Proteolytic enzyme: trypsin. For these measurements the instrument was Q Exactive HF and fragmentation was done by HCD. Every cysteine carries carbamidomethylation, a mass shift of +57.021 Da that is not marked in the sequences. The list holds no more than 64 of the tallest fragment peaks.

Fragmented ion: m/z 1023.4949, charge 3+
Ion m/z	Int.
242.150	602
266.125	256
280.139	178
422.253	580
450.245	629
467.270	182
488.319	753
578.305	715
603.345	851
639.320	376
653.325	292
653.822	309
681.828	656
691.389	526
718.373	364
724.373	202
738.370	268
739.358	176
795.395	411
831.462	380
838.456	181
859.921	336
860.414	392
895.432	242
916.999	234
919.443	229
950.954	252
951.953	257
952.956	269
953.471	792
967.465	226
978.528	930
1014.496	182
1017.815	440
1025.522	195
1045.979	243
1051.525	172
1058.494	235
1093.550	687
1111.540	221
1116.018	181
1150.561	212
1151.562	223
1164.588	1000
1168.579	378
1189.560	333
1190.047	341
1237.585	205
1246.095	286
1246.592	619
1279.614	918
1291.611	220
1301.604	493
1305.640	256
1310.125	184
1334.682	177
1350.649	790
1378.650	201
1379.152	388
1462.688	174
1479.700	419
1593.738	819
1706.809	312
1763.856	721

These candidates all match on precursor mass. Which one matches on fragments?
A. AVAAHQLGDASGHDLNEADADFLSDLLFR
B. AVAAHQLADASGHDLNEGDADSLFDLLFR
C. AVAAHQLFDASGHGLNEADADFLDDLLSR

AVAAHQLFDASGHGLNEADADFLDDLLSR, labeled C.

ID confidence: firm
What each peak is: 242.150 b3, 266.125 internal-HQ, 280.139 internal-AAH, 422.253 a5, 450.245 b5, 488.319 y4, 578.305 b6, 603.345 y5, 653.325 b13²⁺, 653.822 b13²⁺ iso1, 681.828 b14²⁺, 691.389 b7, 718.373 y6, 738.370 b15²⁺, 795.395 b16²⁺, 831.462 y7, 838.456 b8, 859.921 b17²⁺, 895.432 b18²⁺, 950.954 y17²⁺, 952.956 b19²⁺, 953.471 b9, 978.528 y8, 1017.815 precursor-NH3³⁺, 1045.979 b21²⁺, 1058.494 y20²⁺, 1093.550 y9, 1111.540 b11, 1116.018 y21²⁺, 1150.561 b12-H2O, 1151.562 b12-NH3, 1164.588 y10, 1168.579 b12, 1189.560 y22²⁺, 1237.585 y23-NH3²⁺, 1246.095 y23²⁺, 1246.592 y23²⁺ iso1, 1279.614 y11, 1301.604 y24-NH3²⁺, 1305.640 b13, 1310.125 y24²⁺, 1350.649 y12, 1378.650 y25²⁺, 1379.152 y25²⁺ iso1, 1462.688 y13-NH3, 1479.700 y13, 1593.738 y14, 1706.809 y15, 1763.856 y16